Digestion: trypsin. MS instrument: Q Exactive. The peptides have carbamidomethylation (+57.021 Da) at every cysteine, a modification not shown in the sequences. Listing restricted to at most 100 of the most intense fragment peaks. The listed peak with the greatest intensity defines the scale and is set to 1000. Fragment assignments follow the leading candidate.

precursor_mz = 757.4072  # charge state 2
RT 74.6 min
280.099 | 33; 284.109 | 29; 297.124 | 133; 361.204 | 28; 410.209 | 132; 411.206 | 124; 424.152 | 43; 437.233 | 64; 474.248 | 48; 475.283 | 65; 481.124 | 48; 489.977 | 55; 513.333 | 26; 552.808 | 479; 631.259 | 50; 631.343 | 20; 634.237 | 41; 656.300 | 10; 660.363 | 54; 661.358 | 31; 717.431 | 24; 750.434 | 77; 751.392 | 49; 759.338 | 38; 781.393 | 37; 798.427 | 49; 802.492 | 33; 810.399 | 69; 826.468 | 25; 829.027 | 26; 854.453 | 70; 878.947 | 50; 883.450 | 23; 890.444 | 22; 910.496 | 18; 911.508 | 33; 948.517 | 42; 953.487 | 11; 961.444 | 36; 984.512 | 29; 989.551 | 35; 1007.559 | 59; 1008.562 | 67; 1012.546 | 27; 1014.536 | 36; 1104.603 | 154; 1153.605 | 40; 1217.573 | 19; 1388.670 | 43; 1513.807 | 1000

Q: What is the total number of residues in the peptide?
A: 12 residues.

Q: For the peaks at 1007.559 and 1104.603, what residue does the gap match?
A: The observed gap, 97.044, agrees with the residue mass of proline (P), 97.053.

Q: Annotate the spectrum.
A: [(297.124, "b3"), (361.204, "y2"), (410.209, "b4"), (437.233, "LHW internal"), (552.808, "y8++"), (660.363, "y4"), (661.358, "b11-H2O++"), (854.453, "b8"), (910.496, "y6"), (1007.559, "y7"), (1008.562, "y7 M+1"), (1104.603, "y8"), (1153.605, "b10"), (1513.807, "p")]

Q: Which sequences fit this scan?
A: [-17.0265]-QGQIPPLHWLWR
Estimated confidence: 99%
Other candidates: none close

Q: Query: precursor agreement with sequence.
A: The computed m/z is 757.4068; the error is therefore +0.6 ppm.